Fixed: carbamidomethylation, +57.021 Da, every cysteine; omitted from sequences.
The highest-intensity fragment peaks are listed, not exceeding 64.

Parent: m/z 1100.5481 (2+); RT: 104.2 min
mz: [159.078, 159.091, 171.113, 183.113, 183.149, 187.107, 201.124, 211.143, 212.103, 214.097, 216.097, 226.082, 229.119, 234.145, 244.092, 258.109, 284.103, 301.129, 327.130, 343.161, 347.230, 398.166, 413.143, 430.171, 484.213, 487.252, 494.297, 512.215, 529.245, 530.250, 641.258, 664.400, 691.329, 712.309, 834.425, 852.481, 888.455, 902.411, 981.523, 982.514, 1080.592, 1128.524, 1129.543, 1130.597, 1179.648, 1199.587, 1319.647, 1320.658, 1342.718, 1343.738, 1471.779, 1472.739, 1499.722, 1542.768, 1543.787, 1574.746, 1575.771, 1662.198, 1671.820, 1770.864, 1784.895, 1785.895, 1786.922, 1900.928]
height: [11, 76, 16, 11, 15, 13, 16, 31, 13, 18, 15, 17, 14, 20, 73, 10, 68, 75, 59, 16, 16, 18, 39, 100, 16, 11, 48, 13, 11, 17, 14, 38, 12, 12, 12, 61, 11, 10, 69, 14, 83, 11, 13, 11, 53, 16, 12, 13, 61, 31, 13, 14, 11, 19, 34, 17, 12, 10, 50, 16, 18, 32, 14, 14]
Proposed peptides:
1. WNEVEAEYVVESTGLFLSK - 99%
Mods: none; Molecular formula: C101H150N22O33; Theoretical neutral mass: 2199.0736 Da; Precursor mass error: +3.7 ppm; Explained intensity: 61%
Assigned peaks:
ion	m/z
y2	234.145
y3	347.230
y4	494.297
y6	664.400
y8	852.481
y9	981.523
y10	1080.592
y11	1179.648
y12	1342.718
y13	1471.779
b2	301.129
b3	430.171
b4	529.245
b2-NH3	284.103
b3-NH3	413.143
b4-NH3	512.215
b5-NH3	641.258
int. TG	159.078
int. GL	171.113
int. LS-H2O	183.113
int. LS	201.124
int. NE-CO	216.097
int. NE-H2O	226.082
int. EV	229.119
int. NE	244.092
int. NEV	343.161
imm W	159.091

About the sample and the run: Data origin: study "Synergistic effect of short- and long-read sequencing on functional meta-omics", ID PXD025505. The proteins had been digested by trypsin. Mass spectrometer used: Q Exactive HF.